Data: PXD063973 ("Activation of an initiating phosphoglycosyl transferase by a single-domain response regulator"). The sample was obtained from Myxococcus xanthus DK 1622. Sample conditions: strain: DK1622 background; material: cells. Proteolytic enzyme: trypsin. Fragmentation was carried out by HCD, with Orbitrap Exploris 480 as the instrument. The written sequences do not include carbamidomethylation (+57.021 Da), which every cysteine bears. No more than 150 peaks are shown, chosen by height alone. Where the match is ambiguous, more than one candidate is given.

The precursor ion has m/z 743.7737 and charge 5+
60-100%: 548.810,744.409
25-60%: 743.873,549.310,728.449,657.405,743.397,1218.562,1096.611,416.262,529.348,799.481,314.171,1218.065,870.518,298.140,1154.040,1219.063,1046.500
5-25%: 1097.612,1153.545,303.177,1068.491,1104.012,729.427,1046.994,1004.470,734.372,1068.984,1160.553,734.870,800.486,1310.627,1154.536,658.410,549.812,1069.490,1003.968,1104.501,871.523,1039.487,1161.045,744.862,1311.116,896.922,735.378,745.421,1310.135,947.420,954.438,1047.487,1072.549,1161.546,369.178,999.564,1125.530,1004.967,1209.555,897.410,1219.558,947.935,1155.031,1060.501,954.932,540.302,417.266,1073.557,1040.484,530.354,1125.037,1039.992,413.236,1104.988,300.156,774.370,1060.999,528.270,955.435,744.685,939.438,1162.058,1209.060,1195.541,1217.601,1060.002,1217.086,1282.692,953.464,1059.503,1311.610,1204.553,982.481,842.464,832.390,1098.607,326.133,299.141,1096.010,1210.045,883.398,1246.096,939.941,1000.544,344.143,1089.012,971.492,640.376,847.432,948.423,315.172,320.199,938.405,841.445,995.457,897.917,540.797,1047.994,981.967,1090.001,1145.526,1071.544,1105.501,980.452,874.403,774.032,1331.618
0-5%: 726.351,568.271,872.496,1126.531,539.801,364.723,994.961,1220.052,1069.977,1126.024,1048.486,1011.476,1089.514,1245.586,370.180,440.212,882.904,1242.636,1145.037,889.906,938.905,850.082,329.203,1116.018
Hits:
#1 AIEVDPTEAEAHRDAALCQLELGEPEAAAQLLQR [very high]
Mods: only the fixed ones; Formula: C157H256N46O56S; Monoisotopic mass: 3713.8319 Da; Precursor mass error: +0.1 ppm; Intensity explained: 43%; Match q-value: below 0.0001; From protein: Tetratricopeptide repeat protein (MXAN_3218, Q1D7F6); Location: 65-98; Residues the ladder does not order: A1-E3, P6-Q19, Q33-R34
Fragment annotation:
298.140: int. PEA
299.141: int. PEA M+1
300.156: int. ELG
303.177: y2
314.171: b3
315.172: b3 M+1
329.203: y5^2
364.723: y6^2
369.178: int. PEAA
370.180: int. PEAA M+1
413.236: b4
416.262: y3
417.266: y3 M+1
440.212: int. PEAAA
528.270: b5
529.348: y4
530.354: y4 M+1
539.801: y10-18^2
540.302: y10-17^2
548.810: y10^2
549.310: y10^2 M+1
549.812: y10^2 M+2
568.271: int. PEAAAQ
640.376: y5-17
657.405: y5
658.410: y5 M+1
728.449: y6
774.032: b21^3
774.370: b21^3 M+1
799.481: y7
800.486: y7 M+1
870.518: y8
871.523: y8 M+1
999.564: y9
1039.487: b19^2
1039.992: b19^2 M+1
1096.010: b20^2
1096.611: y10
1097.612: y10 M+1
1098.607: y10 M+2
1160.553: b21^2
1161.045: b21^2 M+1
1161.546: b21^2 M+2
1217.086: b22^2
1245.586: b23^2
1246.096: b23^2 M+1
1282.692: y12
1310.135: b24^2
1310.627: b24^2 M+1